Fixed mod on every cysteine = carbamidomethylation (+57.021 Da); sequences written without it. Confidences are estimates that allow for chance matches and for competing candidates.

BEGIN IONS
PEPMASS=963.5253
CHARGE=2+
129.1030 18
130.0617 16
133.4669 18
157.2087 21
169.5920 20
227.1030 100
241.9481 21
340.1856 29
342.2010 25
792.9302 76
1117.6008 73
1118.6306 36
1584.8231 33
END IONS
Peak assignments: y10 at 1117.6008; y14 at 1584.8231; y14++ at 792.9302; b3 at 342.2010; y1-H2O at 129.1030; internal-PE at 227.1030; internal-LPE at 340.1856
Matches: {"LDLPELQGEIDEVSIKK": "tentative"}

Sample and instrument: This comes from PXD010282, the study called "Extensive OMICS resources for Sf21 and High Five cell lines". The study covers Spodoptera frugiperda and Trichoplusia ni. Sample conditions: strain: High Five; material: cells; extract: tryptic peptides, high pH reversed-phase prefractionated; method: MaxQuant Andromeda peak list, HCD FTMS. Enzymatic digestion was performed using trypsin. Charge deconvolution was applied to those fragments whose charge was readable.